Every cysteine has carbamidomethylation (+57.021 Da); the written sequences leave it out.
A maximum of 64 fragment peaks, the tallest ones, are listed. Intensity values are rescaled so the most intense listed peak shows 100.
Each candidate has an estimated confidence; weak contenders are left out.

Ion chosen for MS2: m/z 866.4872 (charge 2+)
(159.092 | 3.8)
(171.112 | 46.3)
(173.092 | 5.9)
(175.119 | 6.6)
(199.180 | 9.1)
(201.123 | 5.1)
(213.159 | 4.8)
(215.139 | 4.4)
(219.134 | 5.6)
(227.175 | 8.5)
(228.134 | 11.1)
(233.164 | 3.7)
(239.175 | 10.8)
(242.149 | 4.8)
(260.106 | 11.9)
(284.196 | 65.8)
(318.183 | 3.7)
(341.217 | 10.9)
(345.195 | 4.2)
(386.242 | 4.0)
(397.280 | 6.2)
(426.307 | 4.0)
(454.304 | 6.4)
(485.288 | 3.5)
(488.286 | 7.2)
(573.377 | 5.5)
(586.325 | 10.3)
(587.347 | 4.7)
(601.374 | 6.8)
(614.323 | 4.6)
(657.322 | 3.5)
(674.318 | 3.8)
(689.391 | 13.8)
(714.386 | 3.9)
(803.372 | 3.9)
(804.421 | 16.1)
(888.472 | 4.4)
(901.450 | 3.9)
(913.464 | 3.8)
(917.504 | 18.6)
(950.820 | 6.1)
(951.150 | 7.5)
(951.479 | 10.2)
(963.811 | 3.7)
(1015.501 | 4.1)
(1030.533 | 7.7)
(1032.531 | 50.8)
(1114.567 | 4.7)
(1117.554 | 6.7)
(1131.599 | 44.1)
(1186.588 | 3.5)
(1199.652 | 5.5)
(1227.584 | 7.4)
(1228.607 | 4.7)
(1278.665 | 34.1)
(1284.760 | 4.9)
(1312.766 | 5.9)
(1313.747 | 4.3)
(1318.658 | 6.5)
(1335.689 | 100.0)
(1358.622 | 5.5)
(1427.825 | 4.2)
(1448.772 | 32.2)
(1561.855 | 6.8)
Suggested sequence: AVLLGFVDLDRINSSL (very high, 99%)
Formula: C78H130N20O24; Mass error: +1.8 ppm; Bond coverage: 11 of 15; Order not fixed by the main ion series: A1-V2, R11-I12, N13-S14, S15-L16
Annotated peaks: 219.134: y2, 689.391: y6, 804.421: y7, 917.504: y8, 1032.531: y9, 1131.599: y10, 1278.665: y11, 1335.689: y12, 1448.772: y13, 1561.855: y14, 171.112: b2, 284.196: b3, 397.280: b4, 454.304: b5, 601.374: b6, 1312.766: b12, 201.123: y2-H2O, 1015.501: y9-NH3, 1114.567: y10-NH3, 1318.658: y12-NH3, 426.307: a5, 573.377: a6, 1284.760: a12, 199.180: internal LL-CO, 213.159: internal VL, 227.175: internal LL, 228.134: internal IN, 318.183: internal LGF

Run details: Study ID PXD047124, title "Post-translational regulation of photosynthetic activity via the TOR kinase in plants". The sample was prepared from Nicotiana benthamiana. Sample details: material: leaf; treatment: AZD-8055 (TOR inhibitor); dose: 10 µM. The peptides come from proteins digested with trypsin. Mass spectrometer: Q Exactive. Fragmentation method: HCD.